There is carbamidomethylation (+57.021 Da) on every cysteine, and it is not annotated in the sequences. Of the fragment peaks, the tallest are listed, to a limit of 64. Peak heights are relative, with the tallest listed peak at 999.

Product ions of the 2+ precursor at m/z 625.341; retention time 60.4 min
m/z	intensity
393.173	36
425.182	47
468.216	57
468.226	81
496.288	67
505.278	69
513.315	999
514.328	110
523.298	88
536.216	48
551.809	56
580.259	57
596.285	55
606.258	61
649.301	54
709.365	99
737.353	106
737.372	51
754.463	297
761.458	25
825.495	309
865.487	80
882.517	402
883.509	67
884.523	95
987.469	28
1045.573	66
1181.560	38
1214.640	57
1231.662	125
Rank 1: FGYGAQLPAAVR
Probability: 99%
Formula: C58H88N16O15 | Intensity explained: 72% | Cleavages seen: 6 of 11 | Measured neutral mass: 1248.667 Da | Residues whose order the peaks leave open: Q6-L7, P8-R12
Fragment annotation:
393.173	36	?
425.182	47	b4+
468.216	57	?
468.226	81	?
496.288	67	y5-NH3+
505.278	69	?
513.315	999	y5+
514.328	110	?
523.298	88	y10++
536.216	48	?
551.809	56	y11++
580.259	57	?
596.285	55	?
606.258	61	b6-H2O+
649.301	54	?
709.365	99	a7+
737.353	106	b7+
737.372	51	?
754.463	297	y7+
761.458	25	?
825.495	309	y8+
865.487	80	y9-NH3+
882.517	402	y9+
883.509	67	?
884.523	95	?
987.469	28	?
1045.573	66	y10+
1181.560	38	?
1214.640	57	?
1231.662	125	?

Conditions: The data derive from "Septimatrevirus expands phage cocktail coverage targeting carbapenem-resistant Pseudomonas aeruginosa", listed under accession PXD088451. Septimatrevirus and Pbunavirus phages were isolated and characterized for host range against carbapenem-resistant Pseudomonas aeruginosa, cytotoxicity and cocktail stability. Proteomics was used to characterize a purified phage preparation (virion proteins); a single run is deposited. The enzyme used for digestion was trypsin. Instrument = timsTOF HT.